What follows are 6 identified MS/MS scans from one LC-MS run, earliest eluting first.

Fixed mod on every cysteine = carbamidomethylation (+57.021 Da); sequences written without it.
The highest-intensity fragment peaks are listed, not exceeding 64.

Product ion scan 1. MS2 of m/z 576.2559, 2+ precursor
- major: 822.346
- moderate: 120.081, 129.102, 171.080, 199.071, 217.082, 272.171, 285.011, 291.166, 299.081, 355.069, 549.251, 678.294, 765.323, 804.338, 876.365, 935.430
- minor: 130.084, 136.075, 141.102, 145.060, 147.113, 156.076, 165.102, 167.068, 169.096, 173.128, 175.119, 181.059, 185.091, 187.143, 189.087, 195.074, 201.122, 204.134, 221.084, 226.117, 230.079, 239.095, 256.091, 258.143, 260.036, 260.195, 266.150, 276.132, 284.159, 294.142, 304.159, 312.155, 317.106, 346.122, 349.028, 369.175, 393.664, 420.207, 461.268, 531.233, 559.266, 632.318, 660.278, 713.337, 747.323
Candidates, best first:
  ESLGSEEESGK (99%)
Precursor error: -1.5 ppm
Bonds covered: 9 of 10
Measured neutral mass: 1150.497 Da
Residues whose order the peaks leave open: E1-S2
Peak labels: {"147.113": "y1", "204.134": "y2", "291.166": "y3", "420.207": "y4", "549.251": "y5", "678.294": "y6", "765.323": "y7", "822.346": "y8", "935.430": "y9", "217.082": "b2", "129.102": "y1-H2O", "660.278": "y6-H2O", "804.338": "y8-H2O", "199.071": "b2-H2O", "312.155": "b3-H2O", "369.175": "b4-H2O", "189.087": "a2", "145.060": "internal GS", "173.128": "internal SL-CO", "201.122": "internal SL", "258.143": "internal SLG", "346.122": "internal SEE"}

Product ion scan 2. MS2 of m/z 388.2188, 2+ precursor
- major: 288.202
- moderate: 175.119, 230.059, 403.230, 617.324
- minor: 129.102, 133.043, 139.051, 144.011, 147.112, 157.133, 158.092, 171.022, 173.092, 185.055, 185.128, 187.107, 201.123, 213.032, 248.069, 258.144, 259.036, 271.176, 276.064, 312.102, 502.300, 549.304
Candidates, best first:
  SVSVDIR (98%)
Precursor error: -0.7 ppm
Bonds covered: 5 of 6
Measured neutral mass: 774.423 Da
Residues whose order the peaks leave open: S1-V2
Peak labels: {"175.119": "y1", "288.202": "y2", "403.230": "y3", "502.300": "y4", "187.107": "b2", "158.092": "y1-NH3", "271.176": "y2-NH3"}

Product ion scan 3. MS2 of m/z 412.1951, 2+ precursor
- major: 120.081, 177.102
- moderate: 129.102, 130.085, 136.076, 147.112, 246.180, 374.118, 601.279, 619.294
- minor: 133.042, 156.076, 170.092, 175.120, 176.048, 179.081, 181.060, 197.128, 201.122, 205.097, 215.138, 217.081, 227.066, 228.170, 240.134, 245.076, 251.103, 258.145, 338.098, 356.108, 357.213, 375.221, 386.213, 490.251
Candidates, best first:
  GFEDEVK (99%)
Precursor error: -0.4 ppm
Bonds covered: 5 of 6
Measured neutral mass: 822.376 Da
Residues whose order the peaks leave open: G1-F2
Peak labels: {"147.112": "y1", "246.180": "y2", "375.221": "y3", "490.251": "y4", "619.294": "y5", "205.097": "b2", "129.102": "y1-H2O", "130.085": "y1-NH3", "228.170": "y2-H2O", "357.213": "y3-H2O", "601.279": "y5-H2O", "177.102": "a2", "217.081": "internal ED-CO", "227.066": "internal ED-H2O", "245.076": "internal ED", "356.108": "internal EDE-H2O", "374.118": "internal EDE", "120.081": "immonium F"}

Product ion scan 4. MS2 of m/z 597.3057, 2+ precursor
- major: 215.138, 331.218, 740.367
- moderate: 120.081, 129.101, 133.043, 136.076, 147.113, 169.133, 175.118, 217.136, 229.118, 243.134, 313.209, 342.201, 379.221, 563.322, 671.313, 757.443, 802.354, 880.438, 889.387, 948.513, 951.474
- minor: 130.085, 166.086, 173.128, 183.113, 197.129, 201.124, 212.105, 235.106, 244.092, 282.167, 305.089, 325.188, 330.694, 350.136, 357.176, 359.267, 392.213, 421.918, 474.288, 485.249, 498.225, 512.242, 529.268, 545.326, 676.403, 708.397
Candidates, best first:
  LEAGDYADLVK (99%)
Precursor error: -0.6 ppm
Bonds covered: 7 of 10
Measured neutral mass: 1192.597 Da
Residues whose order the peaks leave open: L1-E2, G4-D5, L9-V10
Peak labels: {"147.113": "y1", "359.267": "y3", "474.288": "y4", "545.326": "y5", "708.397": "y6", "880.438": "y8", "951.474": "y9", "243.134": "b2", "129.101": "y1-H2O", "130.085": "y1-NH3", "215.138": "a2", "244.092": "internal AGD", "350.136": "internal DYA", "136.076": "immonium Y"}

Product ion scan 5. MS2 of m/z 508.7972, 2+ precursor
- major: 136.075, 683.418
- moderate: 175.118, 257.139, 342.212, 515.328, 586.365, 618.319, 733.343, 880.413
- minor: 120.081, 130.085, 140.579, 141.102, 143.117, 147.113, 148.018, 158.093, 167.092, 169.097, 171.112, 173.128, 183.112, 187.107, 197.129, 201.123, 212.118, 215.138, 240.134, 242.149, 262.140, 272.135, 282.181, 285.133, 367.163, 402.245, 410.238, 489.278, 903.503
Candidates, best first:
  LGYPAIQVR (99%)
Precursor error: -1.6 ppm
Bonds covered: 7 of 8
Measured neutral mass: 1015.580 Da
Residues whose order the peaks leave open: Q7-V8
Peak labels: {"175.118": "y1", "402.245": "y3", "515.328": "y4", "586.365": "y5", "683.418": "y6", "342.212": "y6++", "903.503": "y8", "171.112": "b2", "158.093": "y1-NH3", "143.117": "a2", "141.102": "internal PA-CO", "169.097": "internal PA", "242.149": "internal IQ", "282.181": "internal PAI", "410.238": "internal PAIQ", "136.075": "immonium Y"}

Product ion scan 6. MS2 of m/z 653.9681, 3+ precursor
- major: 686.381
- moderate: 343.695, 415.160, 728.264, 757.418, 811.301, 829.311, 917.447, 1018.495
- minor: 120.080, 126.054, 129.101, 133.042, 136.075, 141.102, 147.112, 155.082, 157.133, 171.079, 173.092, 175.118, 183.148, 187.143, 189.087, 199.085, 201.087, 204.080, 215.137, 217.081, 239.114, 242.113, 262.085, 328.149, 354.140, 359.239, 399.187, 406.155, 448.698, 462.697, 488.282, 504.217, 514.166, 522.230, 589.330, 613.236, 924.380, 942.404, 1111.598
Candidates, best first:
  HTDCVDTITCAPTEAIR (99%)
Precursor error: -0.1 ppm
Bonds covered: 14 of 16
Measured neutral mass: 1958.882 Da
Residues whose order the peaks leave open: H1-T2, A15-I16
Peak labels: {"175.118": "y1", "359.239": "y3", "488.282": "y4", "589.330": "y5", "686.381": "y6", "343.695": "y6++", "757.418": "y7", "917.447": "y8", "1018.495": "y9", "239.114": "b2", "354.140": "b3", "514.166": "b4", "613.236": "b5", "728.264": "b6", "829.311": "b7", "415.160": "b7++", "942.404": "b8", "522.230": "b9++", "811.301": "b7-H2O", "406.155": "b7-H2O++", "924.380": "b8-H2O", "462.697": "b8-H2O++", "173.092": "internal EA-CO", "187.143": "internal TI-CO", "189.087": "internal TD-CO", "201.087": "internal EA", "215.137": "internal TI", "217.081": "internal TD", "262.085": "internal TC", "328.149": "internal PTE", "399.187": "internal APTE", "133.042": "immonium C(cam)"}

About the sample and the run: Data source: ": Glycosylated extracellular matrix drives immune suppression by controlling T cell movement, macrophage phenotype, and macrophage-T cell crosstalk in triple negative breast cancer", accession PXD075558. organism=Homo sapiens. The protease used was trypsin. Acquired on Q Exactive.